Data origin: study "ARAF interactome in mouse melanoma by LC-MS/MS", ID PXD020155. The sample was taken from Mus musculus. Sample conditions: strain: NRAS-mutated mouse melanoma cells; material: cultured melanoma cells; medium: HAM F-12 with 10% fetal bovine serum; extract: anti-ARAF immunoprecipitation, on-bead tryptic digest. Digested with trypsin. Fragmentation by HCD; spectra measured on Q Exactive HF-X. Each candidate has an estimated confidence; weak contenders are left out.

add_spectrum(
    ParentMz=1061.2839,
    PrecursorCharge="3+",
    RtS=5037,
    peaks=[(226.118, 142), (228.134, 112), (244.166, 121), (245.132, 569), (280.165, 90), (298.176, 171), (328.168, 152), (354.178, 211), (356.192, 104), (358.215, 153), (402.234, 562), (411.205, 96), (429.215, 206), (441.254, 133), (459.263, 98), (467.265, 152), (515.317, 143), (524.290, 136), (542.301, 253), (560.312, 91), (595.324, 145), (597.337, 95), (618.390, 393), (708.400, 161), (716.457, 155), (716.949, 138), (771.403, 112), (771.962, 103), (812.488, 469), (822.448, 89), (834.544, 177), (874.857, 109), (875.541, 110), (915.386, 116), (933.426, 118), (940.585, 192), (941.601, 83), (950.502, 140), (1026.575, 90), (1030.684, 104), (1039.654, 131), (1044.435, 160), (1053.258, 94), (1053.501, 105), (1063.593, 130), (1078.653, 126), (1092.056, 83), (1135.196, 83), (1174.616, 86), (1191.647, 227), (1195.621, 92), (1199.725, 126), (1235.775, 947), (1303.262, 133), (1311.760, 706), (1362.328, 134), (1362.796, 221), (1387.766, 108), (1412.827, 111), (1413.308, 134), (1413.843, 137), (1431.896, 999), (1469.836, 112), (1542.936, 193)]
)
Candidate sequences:
  IMLTTPQQIQLNQLQPVPVVKPTVLPGTK: 0.90
Precursor mass error: -0.3 ppm; Protein: TATA-box binding protein associated factor 4 (Taf4, E9QAP7); Taxon: Mus musculus; Precursor neutral mass: 3180.830 Da; Residues the ladder does not order: I1-M2, P6-Q8, Q10-Q15, P16-V17, P18-V19, P22-V24, P26-K29
Labelled peaks:
1431.90 → y14
1235.78 → y12
1311.76 → y24++
245.13 → b2
402.23 → y4
812.49 → y8
618.39 → y12++
542.30 → b5-H2O
354.18 → internal PQQ
1542.94 → y15-NH3
940.59 → y9
298.18 → internal PTV
708.40 → internal PQQIQL
716.46 → y14++
358.22 → b3
467.27 → internal PQQI
595.32 → internal PQQIQ
515.32 → y5
226.12 → internal PQ
1303.26 → y24-NH3++
441.25 → b4-H2O
1039.65 → y10
1078.65 → y20++
228.13 → internal LN
1412.83 → y26++
356.19 → internal QLN
771.96 → y15-NH3++
459.26 → b4
560.31 → b5
1026.58 → b9
280.17 → internal PTV-H2O
1135.20 → y21++